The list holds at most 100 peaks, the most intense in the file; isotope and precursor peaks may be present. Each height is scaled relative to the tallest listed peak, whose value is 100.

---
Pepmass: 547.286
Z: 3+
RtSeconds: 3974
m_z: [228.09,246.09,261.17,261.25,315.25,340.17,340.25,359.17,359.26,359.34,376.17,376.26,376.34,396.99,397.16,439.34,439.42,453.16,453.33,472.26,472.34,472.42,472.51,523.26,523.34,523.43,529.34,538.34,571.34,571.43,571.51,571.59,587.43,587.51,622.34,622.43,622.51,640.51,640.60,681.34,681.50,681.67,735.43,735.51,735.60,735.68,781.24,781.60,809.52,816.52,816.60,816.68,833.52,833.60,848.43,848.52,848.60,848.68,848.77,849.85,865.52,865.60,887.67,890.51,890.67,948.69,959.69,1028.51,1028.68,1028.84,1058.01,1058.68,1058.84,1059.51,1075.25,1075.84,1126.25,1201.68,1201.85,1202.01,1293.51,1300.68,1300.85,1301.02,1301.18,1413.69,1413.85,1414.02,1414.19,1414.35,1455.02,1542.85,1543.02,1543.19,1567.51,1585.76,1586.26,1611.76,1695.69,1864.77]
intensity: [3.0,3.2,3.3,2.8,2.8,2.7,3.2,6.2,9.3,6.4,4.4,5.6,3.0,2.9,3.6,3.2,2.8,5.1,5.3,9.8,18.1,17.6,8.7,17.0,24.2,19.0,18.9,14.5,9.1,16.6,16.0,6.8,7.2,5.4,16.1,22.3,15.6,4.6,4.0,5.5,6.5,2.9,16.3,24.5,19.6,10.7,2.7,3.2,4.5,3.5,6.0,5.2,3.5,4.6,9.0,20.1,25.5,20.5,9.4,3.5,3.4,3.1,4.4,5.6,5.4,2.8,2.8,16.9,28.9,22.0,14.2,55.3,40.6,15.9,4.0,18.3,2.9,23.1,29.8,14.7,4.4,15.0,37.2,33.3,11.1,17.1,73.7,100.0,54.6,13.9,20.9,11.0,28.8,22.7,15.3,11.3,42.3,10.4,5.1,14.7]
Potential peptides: {"PEIVGQEHYDIALR": "50%"}
Precursor neutral mass: 1638.836 Da
Peak identities: 359.26 (y3); 376.17 (y6²⁺); 439.34 (b4); 472.51 (y4); 587.43 (y5); 735.51 (b7-H2O); 887.67 (y7); 890.51 (b8); 1201.85 (y10); 1300.85 (y11); 1414.02 (y12); 1543.02 (y13)

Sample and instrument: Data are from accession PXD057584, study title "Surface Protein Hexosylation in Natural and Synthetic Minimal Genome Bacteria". The study's record names Mycoplasmoides genitalium G37 and Mycoplasma mycoides subsp. capri str. GM12. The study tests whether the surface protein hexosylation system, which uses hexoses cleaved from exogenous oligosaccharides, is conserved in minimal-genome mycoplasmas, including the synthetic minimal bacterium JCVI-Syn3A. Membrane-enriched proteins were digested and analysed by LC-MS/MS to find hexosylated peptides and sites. Sample details: strain: JCVI-Syn3A; material: membrane-enriched cell fraction; genotype: synthetic minimal genome; medium: SP4 medium with 3 mg/mL maltose; time: stationary phase; extract: trypsin/Lys-C digest, C18 cleanup. The proteins had been digested by trypsin. Which instrument? LTQ Orbitrap Velos Pro. Fragment m/z values are accurate only to about 0.5.